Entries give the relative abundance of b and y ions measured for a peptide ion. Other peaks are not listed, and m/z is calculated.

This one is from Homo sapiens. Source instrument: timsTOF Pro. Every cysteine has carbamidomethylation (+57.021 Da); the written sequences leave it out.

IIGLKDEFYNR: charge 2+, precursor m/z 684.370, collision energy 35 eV
227.175   78 [b2]
284.197   219 [b3]
289.162   129 [y2]
397.281   211 [b4]
452.225   340 [y3]
525.376   172 [b5]
599.294   421 [y4]
640.403   187 [b6]
728.336   644 [y5]
769.445   101 [b7]
843.363   999 [y6]
916.514   43 [b8]
971.458   308 [y7]
1084.542   156 [y8]
1141.564   620 [y9]

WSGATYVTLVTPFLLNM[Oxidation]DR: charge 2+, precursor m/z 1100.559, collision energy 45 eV
402.177   122 [b4]
664.308   292 [y5]
666.288   999 [b6]
765.357   646 [b7]
866.404   122 [b8]
924.461   280 [y7]
979.488   451 [b9]
1021.514   500 [y8]
1078.557   573 [b10]
1122.561   341 [y9]
1221.630   146 [y10]
1435.761   134 [y12]
1536.810   439 [b14]

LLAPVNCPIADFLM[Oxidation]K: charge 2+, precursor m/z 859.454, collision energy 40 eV
294.148   495 [y2]
298.213   999 [b3]
395.265   534 [b4]
407.232   834 [y3]
494.334   543 [b5]
554.301   504 [y4]
608.377   543 [b6]
669.328   495 [y5]
740.365   417 [y6]
768.407   534 [b7]
853.449   223 [y7]
865.460   737 [b8]
950.502   776 [y8]
978.544   126 [b9]
1110.532   262 [y9]
1164.608   330 [b11]
1224.575   524 [y10]
1323.644   262 [y11]
1420.696   233 [y12]

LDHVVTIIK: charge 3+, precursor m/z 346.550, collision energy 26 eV
260.197   684 [y2]
366.177   999 [b3]
373.281   333 [y3]
465.246   389 [b4]
474.329   290 [y4]
564.314   265 [b5]
573.397   308 [y5]
672.465   160 [y6]

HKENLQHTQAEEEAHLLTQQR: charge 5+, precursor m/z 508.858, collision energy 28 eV
266.161   673 [b2]
303.178   849 [y2]
375.698   405 [b6^2]
431.236   496 [y3]
444.228   490 [b7^2]
448.259   705 [y7^2]
494.752   934 [b8^2]
509.247   738 [b4]
532.284   673 [y4]
558.781   438 [b9^2]
594.299   999 [b10^2]
612.820   477 [y10^2]
622.331   307 [b5]
645.368   810 [y5]
658.821   405 [b11^2]
677.341   353 [y11^2]
712.860   268 [y12^2]
723.342   222 [b12^2]
750.389   137 [b6]
758.452   464 [y6]
787.863   287 [b13^2]
823.382   287 [b14^2]
827.413   392 [y14^2]
887.448   150 [b7]
895.511   137 [y7]
1116.554   144 [b9]

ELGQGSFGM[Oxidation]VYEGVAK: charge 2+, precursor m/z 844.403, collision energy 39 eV
218.150   791 [y2]
374.240   801 [y4]
428.214   267 [b4]
485.235   465 [b5]
503.282   583 [y5]
572.267   712 [b6]
666.346   682 [y6]
719.336   208 [b7]
765.414   732 [y7]
776.357   455 [b8]
912.450   425 [y8]
923.393   346 [b9]
969.471   504 [y9]
1022.461   139 [b10]
1116.539   999 [y10]
1203.571   297 [y11]
1260.593   99 [y12]
1470.657   356 [b14]

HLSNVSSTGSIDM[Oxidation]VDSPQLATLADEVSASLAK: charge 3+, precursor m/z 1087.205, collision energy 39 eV
331.234   577 [y3]
489.303   711 [y5]
551.294   197 [b5]
552.301   380 [y11^2]
576.335   169 [y6]
599.789   408 [b12^2]
638.326   542 [b6]
638.343   563 [y13^2]
673.306   70 [b13^2]
675.404   844 [y7]
694.885   394 [y14^2]
722.840   408 [b14^2]
725.358   77 [b7]
804.446   190 [y8]
807.441   697 [y16^2]
823.870   999 [b16^2]
826.405   260 [b8]
850.957   422 [y17^2]
919.473   162 [y9]
936.426   380 [b18^2]
958.005   338 [y19^2]
970.459   302 [b10]
990.510   281 [y10]
992.968   345 [b19^2]
1028.486   619 [b20^2]
1031.522   141 [y20^2]
1079.010   422 [b21^2]
1083.543   471 [b11]
1089.036   387 [y21^2]
1103.594   253 [y11]
1135.552   535 [b22^2]
1171.071   317 [b23^2]
1204.642   464 [y12]
1275.679   183 [y13]
1342.640   457 [b26^2]
1345.605   70 [b13]
1386.156   324 [b27^2]
1559.701   70 [b15]

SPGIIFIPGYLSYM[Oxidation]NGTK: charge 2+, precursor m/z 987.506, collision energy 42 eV
185.092   734 [b2]
242.114   348 [b3]
248.160   335 [y2]
355.198   999 [b4]
419.225   354 [y4]
468.282   866 [b5]
615.350   892 [b6]
728.434   658 [b7]
729.324   89 [y6]
816.356   297 [y7]
825.487   278 [b8]
929.440   512 [y8]
1045.572   63 [b10]
1149.525   285 [y10]
1245.688   133 [b12]
1246.577   538 [y11]
1359.661   89 [y12]
1506.730   76 [y13]
1619.814   266 [y14]

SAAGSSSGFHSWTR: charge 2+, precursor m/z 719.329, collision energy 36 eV
230.114   611 [b3]
276.167   430 [y2]
287.135   999 [b4]
461.199   666 [b6]
462.246   791 [y3]
548.231   708 [b7]
549.278   985 [y4]
686.337   958 [y5]
752.321   305 [b9]
833.405   527 [y6]
889.380   486 [b10]
890.427   888 [y7]
977.459   472 [y8]
1064.491   347 [y9]
1151.523   541 [y10]
1162.491   153 [b12]
1208.544   291 [y11]

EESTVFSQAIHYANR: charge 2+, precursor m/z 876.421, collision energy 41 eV
360.199   891 [y3]
523.262   154 [y4]
546.241   753 [b5]
660.321   999 [y5]
693.309   184 [b6]
773.405   430 [y6]
844.442   876 [y7]
972.501   446 [y8]
979.437   400 [b9]
1059.533   584 [y9]
1206.601   353 [y10]
1229.580   446 [b11]
1305.670   369 [y11]